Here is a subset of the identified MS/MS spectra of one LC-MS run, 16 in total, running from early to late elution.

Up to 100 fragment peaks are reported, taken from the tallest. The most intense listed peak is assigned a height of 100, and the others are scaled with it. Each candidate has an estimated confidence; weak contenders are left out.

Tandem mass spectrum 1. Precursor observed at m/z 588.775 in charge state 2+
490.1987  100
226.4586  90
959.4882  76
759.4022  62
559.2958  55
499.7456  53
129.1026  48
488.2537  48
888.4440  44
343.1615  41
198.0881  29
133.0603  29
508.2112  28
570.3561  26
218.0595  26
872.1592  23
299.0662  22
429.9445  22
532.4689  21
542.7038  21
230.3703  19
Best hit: GC[Carbamidomethyl]AESLAGQGAR (prob. 90%)
Mods: carbamidomethylation on C2; Backbone bonds with an ion: 5 of 11; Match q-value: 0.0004
Ions assigned:
| m/z | ion |
|---|---|
| 218.0595 | b(2)+ |
| 488.2537 | y(5)+ |
| 559.2958 | y(6)+ |
| 759.4022 | y(8)+ |
| 888.4440 | y(9)+ |
| 959.4882 | y(10)+ |

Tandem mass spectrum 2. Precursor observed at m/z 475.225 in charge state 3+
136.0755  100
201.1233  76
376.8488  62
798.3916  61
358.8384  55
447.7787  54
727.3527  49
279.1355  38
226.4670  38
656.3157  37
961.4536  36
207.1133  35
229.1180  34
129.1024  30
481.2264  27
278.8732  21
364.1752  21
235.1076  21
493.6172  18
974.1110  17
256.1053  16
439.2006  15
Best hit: VEAYYAASHEGAR (prob. 90%)
Mods: none; Backbone bonds with an ion: 5 of 12; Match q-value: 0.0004
Ions assigned:
| m/z | ion |
|---|---|
| 136.0755 | imm Y |
| 201.1233 | a(2)+ |
| 207.1133 | int. AY-CO |
| 229.1180 | b(2)+ |
| 235.1076 | int. AY |
| 364.1752 | y(7)++ |
| 481.2264 | y(9)++ |
| 656.3157 | y(6)+ |
| 727.3527 | y(7)+ |
| 798.3916 | y(8)+ |
| 961.4536 | y(9)+ |

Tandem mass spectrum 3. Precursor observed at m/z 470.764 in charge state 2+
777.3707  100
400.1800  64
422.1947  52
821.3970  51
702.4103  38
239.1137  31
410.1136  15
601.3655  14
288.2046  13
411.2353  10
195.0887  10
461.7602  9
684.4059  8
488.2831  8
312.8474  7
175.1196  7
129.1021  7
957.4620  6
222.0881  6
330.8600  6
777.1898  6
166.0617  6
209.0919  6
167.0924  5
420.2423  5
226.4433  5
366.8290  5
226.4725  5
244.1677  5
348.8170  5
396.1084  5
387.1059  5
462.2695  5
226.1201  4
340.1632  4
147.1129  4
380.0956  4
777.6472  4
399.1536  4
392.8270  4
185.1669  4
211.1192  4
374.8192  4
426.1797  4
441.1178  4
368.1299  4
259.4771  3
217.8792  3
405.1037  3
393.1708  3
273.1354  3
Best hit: THTLAELR (prob. 99%)
Mods: none; Backbone bonds with an ion: 6 of 7; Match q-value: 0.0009
Ions assigned:
| m/z | ion |
|---|---|
| 175.1196 | y(1)+ |
| 211.1192 | a(2)+ |
| 239.1137 | b(2)+ |
| 288.2046 | y(2)+ |
| 340.1632 | b(3)+ |
| 411.2353 | y(7)-H2O++ |
| 420.2423 | y(7)++ |
| 461.7602 | precursor-H2O++ |
| 488.2831 | y(4)+ |
| 601.3655 | y(5)+ |
| 684.4059 | y(6)-H2O+ |
| 702.4103 | y(6)+ |

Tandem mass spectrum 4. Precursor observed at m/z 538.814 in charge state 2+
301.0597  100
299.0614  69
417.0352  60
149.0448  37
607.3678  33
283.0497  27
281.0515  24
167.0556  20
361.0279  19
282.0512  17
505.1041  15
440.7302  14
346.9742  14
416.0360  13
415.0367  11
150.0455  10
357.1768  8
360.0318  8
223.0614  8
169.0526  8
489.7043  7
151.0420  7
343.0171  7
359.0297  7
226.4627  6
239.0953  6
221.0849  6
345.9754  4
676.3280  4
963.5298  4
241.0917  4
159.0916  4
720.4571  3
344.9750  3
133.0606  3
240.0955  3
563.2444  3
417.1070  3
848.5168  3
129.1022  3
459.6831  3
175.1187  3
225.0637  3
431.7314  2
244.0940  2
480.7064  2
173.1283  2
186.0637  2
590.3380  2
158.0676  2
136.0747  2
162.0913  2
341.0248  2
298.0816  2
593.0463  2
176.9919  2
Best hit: IDQIPVHVR (prob. 90%)
Mods: none; Backbone bonds with an ion: 5 of 8; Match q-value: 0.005
Ions assigned:
| m/z | ion |
|---|---|
| 175.1187 | y(1)+ |
| 357.1768 | b(3)+ |
| 590.3380 | y(5)-NH3+ |
| 607.3678 | y(5)+ |
| 720.4571 | y(6)+ |
| 848.5168 | y(7)+ |
| 963.5298 | y(8)+ |

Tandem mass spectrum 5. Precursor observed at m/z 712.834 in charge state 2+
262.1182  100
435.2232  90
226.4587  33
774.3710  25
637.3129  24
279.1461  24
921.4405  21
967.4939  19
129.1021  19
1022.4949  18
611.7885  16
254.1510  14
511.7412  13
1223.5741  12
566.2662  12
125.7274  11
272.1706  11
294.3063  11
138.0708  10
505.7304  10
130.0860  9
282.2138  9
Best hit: TTAETFHAMYPR (prob. 99%)
Mods: none; Backbone bonds with an ion: 7 of 11; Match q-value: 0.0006
Ions assigned:
| m/z | ion |
|---|---|
| 272.1706 | y(2)+ |
| 511.7412 | y(8)++ |
| 566.2662 | y(4)+ |
| 611.7885 | y(10)++ |
| 637.3129 | y(5)+ |
| 774.3710 | y(6)+ |
| 921.4405 | y(7)+ |
| 1022.4949 | y(8)+ |

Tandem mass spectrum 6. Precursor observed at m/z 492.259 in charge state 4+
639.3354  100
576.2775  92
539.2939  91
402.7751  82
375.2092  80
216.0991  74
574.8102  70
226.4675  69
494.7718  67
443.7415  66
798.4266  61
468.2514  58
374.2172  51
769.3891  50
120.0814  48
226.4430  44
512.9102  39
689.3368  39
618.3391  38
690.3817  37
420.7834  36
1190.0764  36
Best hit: RGEVVAHVSAAAELSDAQR (prob. 90%)
Mods: none; Backbone bonds with an ion: 7 of 18; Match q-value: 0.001
Ions assigned:
| m/z | ion |
|---|---|
| 374.2172 | y(3)+ |
| 375.2092 | b(7)++ |
| 468.2514 | b(9)++ |
| 494.7718 | b(10)-H2O++ |
| 539.2939 | b(11)++ |
| 574.8102 | b(12)++ |
| 576.2775 | y(5)+ |
| 639.3354 | b(13)++ |

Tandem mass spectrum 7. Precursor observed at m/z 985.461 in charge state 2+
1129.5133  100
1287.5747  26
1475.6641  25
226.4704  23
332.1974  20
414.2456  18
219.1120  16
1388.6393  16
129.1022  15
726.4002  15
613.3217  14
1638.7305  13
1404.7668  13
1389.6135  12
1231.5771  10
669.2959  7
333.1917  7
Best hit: FALYSTGTPDSAESEPAAR (prob. 90%)
Mods: none; Backbone bonds with an ion: 7 of 18; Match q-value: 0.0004
Ions assigned:
| m/z | ion |
|---|---|
| 219.1120 | b(2)+ |
| 332.1974 | b(3)+ |
| 414.2456 | y(4)+ |
| 1129.5133 | y(11)+ |
| 1287.5747 | y(13)+ |
| 1388.6393 | y(14)+ |
| 1475.6641 | y(15)+ |
| 1638.7305 | y(16)+ |

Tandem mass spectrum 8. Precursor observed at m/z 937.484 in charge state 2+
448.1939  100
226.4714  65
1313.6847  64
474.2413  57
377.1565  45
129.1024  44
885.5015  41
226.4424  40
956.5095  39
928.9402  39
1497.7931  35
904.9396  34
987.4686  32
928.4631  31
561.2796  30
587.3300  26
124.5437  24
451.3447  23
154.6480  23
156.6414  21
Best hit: [Gln->pyro-Glu]-QHQALTQQAAQVIGNQR (prob. 90%)
Mods: cyclisation to pyroglutamate on the N-terminus; Backbone bonds with an ion: 7 of 16; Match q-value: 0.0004
Ions assigned:
| m/z | ion |
|---|---|
| 377.1565 | b(3)+ |
| 448.1939 | b(4)+ |
| 474.2413 | y(4)+ |
| 561.2796 | b(5)+ |
| 587.3300 | y(5)+ |
| 885.5015 | y(8)+ |
| 928.4631 | precursor-H2O++ |
| 956.5095 | y(9)+ |
| 1313.6847 | y(12)+ |
| 1497.7931 | y(14)+ |

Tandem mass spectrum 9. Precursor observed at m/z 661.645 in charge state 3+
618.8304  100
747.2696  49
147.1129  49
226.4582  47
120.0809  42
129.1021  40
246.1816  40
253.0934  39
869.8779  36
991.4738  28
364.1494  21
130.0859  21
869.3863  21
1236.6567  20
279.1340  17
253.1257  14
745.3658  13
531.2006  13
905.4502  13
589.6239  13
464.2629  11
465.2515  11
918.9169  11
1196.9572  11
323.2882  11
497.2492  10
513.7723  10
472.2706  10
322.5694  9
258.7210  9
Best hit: TDFMHDPPDADRLPEVK (prob. 90%)
Mods: none; Backbone bonds with an ion: 7 of 16; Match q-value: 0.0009
Ions assigned:
| m/z | ion |
|---|---|
| 120.0809 | imm F |
| 129.1021 | y(1)-H2O+ |
| 130.0859 | y(1)-NH3+ |
| 147.1129 | y(1)+ |
| 246.1816 | y(2)+ |
| 253.0934 | int. HD |
| 364.1494 | b(3)+ |
| 464.2629 | y(8)++ |
| 472.2706 | y(4)+ |
| 531.2006 | int. DFMH |
| 589.6239 | y(15)+++ |
| 618.8304 | y(11)++ |
| 747.2696 | b(6)+ |
| 869.3863 | b(15)++ |
| 918.9169 | b(16)++ |
| 1236.6567 | y(11)+ |

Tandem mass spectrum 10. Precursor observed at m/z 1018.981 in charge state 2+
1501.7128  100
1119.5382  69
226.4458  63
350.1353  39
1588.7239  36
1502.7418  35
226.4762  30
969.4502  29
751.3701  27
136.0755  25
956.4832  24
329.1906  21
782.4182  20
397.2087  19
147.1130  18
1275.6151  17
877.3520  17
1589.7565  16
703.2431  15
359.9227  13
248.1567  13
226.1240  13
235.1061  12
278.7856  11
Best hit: YADVSPEGVYSSPIENPGR (prob. 90%)
Mods: none; Backbone bonds with an ion: 8 of 18; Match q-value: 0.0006
Ions assigned:
| m/z | ion |
|---|---|
| 136.0755 | imm Y |
| 235.1061 | b(2)+ |
| 329.1906 | y(3)+ |
| 350.1353 | b(3)+ |
| 751.3701 | y(14)++ |
| 782.4182 | y(7)+ |
| 956.4832 | y(9)+ |
| 1119.5382 | y(10)+ |
| 1275.6151 | y(12)+ |
| 1501.7128 | y(14)+ |

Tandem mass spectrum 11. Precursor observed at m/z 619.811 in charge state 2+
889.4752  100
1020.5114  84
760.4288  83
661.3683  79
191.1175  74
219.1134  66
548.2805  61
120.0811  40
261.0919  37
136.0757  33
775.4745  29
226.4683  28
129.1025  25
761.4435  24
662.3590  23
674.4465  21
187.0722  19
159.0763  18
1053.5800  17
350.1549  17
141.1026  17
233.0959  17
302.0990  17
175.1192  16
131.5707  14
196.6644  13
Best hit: AFMEVLSQGTR (prob. 99%)
Mods: none; Backbone bonds with an ion: 6 of 10; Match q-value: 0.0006
Ions assigned:
| m/z | ion |
|---|---|
| 120.0811 | imm F |
| 159.0763 | int. GT |
| 175.1192 | y(1)+ |
| 191.1175 | a(2)+ |
| 219.1134 | b(2)+ |
| 233.0959 | int. ME-CO |
| 261.0919 | int. ME |
| 350.1549 | b(3)+ |
| 548.2805 | y(5)+ |
| 661.3683 | y(6)+ |
| 760.4288 | y(7)+ |
| 889.4752 | y(8)+ |
| 1020.5114 | y(9)+ |

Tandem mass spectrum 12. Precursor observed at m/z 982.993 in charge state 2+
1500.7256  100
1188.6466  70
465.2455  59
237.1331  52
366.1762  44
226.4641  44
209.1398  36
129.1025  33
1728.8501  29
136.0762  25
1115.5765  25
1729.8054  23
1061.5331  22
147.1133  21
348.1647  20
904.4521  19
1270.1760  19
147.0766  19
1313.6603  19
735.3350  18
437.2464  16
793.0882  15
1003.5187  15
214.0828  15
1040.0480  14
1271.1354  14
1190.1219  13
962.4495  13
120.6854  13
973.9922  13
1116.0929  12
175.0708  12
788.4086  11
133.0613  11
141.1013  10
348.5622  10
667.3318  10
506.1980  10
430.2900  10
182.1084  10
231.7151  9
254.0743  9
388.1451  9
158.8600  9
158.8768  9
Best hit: HVEVPDQVVQVGDDAMVK (prob. 90%)
Mods: none; Backbone bonds with an ion: 7 of 17; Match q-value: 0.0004
Ions assigned:
| m/z | ion |
|---|---|
| 129.1025 | y(1)-H2O+ |
| 147.1133 | y(1)+ |
| 209.1398 | a(2)+ |
| 237.1331 | b(2)+ |
| 348.1647 | b(3)-H2O+ |
| 366.1762 | b(3)+ |
| 465.2455 | b(4)+ |
| 735.3350 | y(7)+ |
| 904.4521 | b(8)+ |
| 962.4495 | y(9)+ |
| 973.9922 | precursor-H2O++ |
| 1003.5187 | b(9)+ |
| 1061.5331 | y(10)+ |
| 1500.7256 | y(14)+ |
| 1728.8501 | y(16)+ |

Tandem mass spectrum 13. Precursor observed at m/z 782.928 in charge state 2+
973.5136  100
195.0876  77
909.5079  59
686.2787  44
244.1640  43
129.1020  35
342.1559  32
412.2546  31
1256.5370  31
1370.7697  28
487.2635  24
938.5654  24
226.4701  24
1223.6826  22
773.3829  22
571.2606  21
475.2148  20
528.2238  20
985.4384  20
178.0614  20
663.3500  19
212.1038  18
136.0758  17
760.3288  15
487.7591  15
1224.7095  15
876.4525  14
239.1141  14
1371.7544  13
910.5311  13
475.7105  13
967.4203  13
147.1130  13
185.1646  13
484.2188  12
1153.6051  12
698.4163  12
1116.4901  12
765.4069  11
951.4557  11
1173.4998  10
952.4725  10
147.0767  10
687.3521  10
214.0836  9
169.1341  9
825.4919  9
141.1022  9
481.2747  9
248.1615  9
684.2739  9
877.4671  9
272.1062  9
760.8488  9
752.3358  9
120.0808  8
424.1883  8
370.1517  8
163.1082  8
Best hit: GHFGEVLTAAGLPAPK (prob. 99%)
Mods: none; Backbone bonds with an ion: 8 of 15; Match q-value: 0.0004
Ions assigned:
| m/z | ion |
|---|---|
| 120.0808 | imm F |
| 129.1020 | y(1)-H2O+ |
| 147.1130 | y(1)+ |
| 195.0876 | b(2)+ |
| 244.1640 | y(2)+ |
| 342.1559 | b(3)+ |
| 412.2546 | y(4)+ |
| 528.2238 | b(5)+ |
| 825.4919 | y(9)+ |
| 938.5654 | y(10)+ |
| 1153.6051 | b(12)+ |
| 1370.7697 | y(14)+ |

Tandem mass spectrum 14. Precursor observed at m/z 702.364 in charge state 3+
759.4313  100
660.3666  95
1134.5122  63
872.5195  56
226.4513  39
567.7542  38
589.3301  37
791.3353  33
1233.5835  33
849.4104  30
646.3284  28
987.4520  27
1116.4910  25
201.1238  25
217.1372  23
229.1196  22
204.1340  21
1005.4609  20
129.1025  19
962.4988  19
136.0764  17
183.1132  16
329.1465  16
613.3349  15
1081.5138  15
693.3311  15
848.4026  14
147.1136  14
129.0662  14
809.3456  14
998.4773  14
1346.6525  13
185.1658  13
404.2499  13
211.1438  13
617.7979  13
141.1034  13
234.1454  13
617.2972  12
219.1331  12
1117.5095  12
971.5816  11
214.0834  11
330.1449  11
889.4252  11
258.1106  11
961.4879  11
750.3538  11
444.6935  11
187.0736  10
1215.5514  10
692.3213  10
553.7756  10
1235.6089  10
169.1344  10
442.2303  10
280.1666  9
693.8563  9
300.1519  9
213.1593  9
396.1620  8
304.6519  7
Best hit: EVEEHQGPVEVLVANAGISK (prob. 99%)
Mods: none; Backbone bonds with an ion: 11 of 19; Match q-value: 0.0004
Ions assigned:
| m/z | ion |
|---|---|
| 129.0662 | int. AG |
| 129.1025 | y(1)-H2O+ |
| 147.1136 | y(1)+ |
| 185.1658 | int. VL-CO |
| 201.1238 | a(2)+ |
| 213.1593 | int. VL |
| 229.1196 | b(2)+ |
| 234.1454 | y(2)+ |
| 396.1620 | b(7)-H2O++ |
| 404.2499 | y(4)+ |
| 444.6935 | b(8)-H2O++ |
| 567.7542 | b(10)++ |
| 589.3301 | y(6)+ |
| 617.2972 | b(11)++ |
| 617.7979 | b(11)++ isotope |
| 660.3666 | y(7)+ |
| 759.4313 | y(8)+ |
| 791.3353 | b(7)-H2O+ |
| 809.3456 | b(7)+ |
| 872.5195 | y(9)+ |
| 971.5816 | y(10)+ |
| 987.4520 | b(9)-H2O+ |
| 1005.4609 | b(9)+ |
| 1116.4910 | b(10)-H2O+ |
| 1134.5122 | b(10)+ |
| 1215.5514 | b(11)-H2O+ |
| 1233.5835 | b(11)+ |
| 1346.6525 | b(12)+ |

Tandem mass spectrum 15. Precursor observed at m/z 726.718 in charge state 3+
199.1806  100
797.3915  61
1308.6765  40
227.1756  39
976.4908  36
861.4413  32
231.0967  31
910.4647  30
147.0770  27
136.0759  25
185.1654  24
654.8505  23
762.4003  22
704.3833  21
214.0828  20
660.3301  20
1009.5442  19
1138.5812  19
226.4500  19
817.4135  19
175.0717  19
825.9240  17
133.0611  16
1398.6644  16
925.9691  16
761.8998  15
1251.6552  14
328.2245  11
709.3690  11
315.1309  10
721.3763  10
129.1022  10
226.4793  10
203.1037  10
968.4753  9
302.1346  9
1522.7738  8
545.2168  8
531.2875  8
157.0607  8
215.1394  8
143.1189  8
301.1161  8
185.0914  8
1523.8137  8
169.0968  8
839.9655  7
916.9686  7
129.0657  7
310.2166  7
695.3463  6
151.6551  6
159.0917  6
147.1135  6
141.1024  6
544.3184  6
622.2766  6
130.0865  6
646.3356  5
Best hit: IITEAQDVGLEVIHEENLR (prob. 99%)
Mods: none; Backbone bonds with an ion: 14 of 18; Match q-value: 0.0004
Ions assigned:
| m/z | ion |
|---|---|
| 199.1806 | a(2)+ |
| 203.1037 | int. TE-CO |
| 215.1394 | int. IT |
| 227.1756 | b(2)+ |
| 231.0967 | int. TE |
| 302.1346 | int. TEA |
| 310.2166 | b(3)-H2O+ |
| 315.1309 | int. AQD |
| 328.2245 | b(3)+ |
| 531.2875 | y(4)+ |
| 646.3356 | y(11)-NH3++ |
| 654.8505 | y(11)++ |
| 660.3301 | y(5)+ |
| 704.3833 | y(12)++ |
| 761.8998 | y(13)++ |
| 762.4003 | y(13)++ isotope |
| 797.3915 | y(6)+ |
| 817.4135 | y(14)-NH3++ |
| 825.9240 | y(14)++ |
| 861.4413 | y(15)++ |
| 910.4647 | y(7)+ |
| 916.9686 | y(16)-H2O++ |
| 925.9691 | y(16)++ |
| 976.4908 | y(17)++ |
| 1009.5442 | y(8)+ |
| 1138.5812 | y(9)+ |
| 1251.6552 | y(10)+ |
| 1308.6765 | y(11)+ |
| 1522.7738 | y(13)+ |

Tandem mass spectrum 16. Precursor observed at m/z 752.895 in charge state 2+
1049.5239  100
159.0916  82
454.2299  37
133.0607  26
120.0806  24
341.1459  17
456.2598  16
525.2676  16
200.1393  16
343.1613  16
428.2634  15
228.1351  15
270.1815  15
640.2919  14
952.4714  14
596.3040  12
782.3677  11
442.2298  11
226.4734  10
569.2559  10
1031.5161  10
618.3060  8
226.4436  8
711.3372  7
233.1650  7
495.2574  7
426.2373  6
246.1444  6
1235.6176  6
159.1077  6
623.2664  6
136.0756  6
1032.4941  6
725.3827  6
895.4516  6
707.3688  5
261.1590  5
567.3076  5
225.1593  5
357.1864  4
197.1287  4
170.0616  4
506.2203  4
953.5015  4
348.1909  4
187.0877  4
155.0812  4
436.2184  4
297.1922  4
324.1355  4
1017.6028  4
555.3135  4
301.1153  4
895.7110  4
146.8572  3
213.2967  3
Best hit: VGLWPGLADTFGSGK (prob. 99%)
Mods: none; Backbone bonds with an ion: 9 of 14; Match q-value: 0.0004
Ions assigned:
| m/z | ion |
|---|---|
| 120.0806 | imm F |
| 155.0812 | int. PG |
| 159.0916 | imm W |
| 270.1815 | b(3)+ |
| 348.1909 | y(4)+ |
| 428.2634 | a(4)+ |
| 454.2299 | int. PGLAD |
| 456.2598 | b(4)+ |
| 495.2574 | y(5)+ |
| 525.2676 | y(11)++ |
| 596.3040 | y(6)+ |
| 618.3060 | y(12)++ |
| 711.3372 | y(7)+ |
| 782.3677 | y(8)+ |
| 895.4516 | y(9)+ |
| 952.4714 | y(10)+ |
| 1031.5161 | y(11)-H2O+ |
| 1032.4941 | y(11)-NH3+ |
| 1049.5239 | y(11)+ |
| 1235.6176 | y(12)+ |

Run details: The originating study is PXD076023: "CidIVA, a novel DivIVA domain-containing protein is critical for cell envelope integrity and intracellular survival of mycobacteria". Recorded for this sample: organism: Mycobacterium smegmatis; material: cell lysate immunoprecipitate; treatment: anti-FLAG pull-down; time: 12 h growth. Digested with trypsin. The peptide ions were fragmented by HCD; the mass spectrometer was orbitrap.